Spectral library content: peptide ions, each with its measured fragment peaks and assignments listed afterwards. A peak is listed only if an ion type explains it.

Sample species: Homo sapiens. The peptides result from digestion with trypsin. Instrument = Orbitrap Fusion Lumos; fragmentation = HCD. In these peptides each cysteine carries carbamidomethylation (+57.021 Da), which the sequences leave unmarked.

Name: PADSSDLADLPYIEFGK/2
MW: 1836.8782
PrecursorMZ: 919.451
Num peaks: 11
169.098 321 b2
204.135 357 y2
284.125 760 b3
351.205 398 y3
480.247 454 y4
573.218 543 b6
853.445 999 y7
872.373 392 b9
966.530 364 y8
1081.548 334 y9
1152.594 541 y10
ID confidence: near certain

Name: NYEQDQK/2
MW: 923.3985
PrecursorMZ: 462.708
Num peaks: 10
129.103 999 y1-18
130.086 406 y1-17
136.076 650 Y immonium
147.113 793 y1
250.120 884 a2
258.146 592 y2-17
275.173 332 y2
518.260 327 y4
629.293 265 y5-18
647.300 563 y5
ID confidence: very likely